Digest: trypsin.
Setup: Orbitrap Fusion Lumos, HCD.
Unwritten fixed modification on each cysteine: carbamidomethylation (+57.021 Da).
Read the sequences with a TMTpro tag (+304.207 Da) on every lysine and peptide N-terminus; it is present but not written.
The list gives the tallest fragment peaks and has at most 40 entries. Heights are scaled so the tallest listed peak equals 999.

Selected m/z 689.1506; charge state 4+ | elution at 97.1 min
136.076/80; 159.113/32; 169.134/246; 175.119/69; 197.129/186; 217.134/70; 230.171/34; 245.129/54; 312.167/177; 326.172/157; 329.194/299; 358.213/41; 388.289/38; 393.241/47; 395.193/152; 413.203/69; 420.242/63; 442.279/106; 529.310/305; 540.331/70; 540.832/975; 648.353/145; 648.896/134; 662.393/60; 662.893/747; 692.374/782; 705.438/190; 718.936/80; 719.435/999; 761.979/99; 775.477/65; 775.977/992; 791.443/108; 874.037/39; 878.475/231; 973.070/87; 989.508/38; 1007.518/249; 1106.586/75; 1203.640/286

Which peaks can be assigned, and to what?
175.119 [y1 +R], 329.194 [y3 +PG], 442.279 [y4 +I], 529.310 [y5 +S], 692.374 [y6 +Y], 791.443 [y7 +V], 878.475 [y8 +S], 1007.518 [y9 +E], 1106.586 [y10 +V], 1203.640 [y11 +P], 420.242 [b1 +D], 648.353 [b3 +LD], 540.832 [b4++ +K], 662.893 [b6++ +PF], 719.435 [b7++ +L], 775.977 [b8++ +L], 874.037 [b10++ +PV], 312.167 [y3-NH3], 989.508 [y9-H2O], 973.070 [b12-H2O++], 169.134 [int(PV-CO)], 197.129 [int(PV)], 217.134 [int(PF-CO)], 245.129 [int(PF)], 326.172 [int(PVE)], 358.213 [int(PFL)], 413.203 [int(PVES)], 136.076 [imm. Y]

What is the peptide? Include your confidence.
DLDKPFLLPVESVYSIPGR - 99%

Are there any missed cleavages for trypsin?
Missed cleavages: none.

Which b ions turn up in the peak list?
b1, b3, b4, b6, b7, b8 and b10.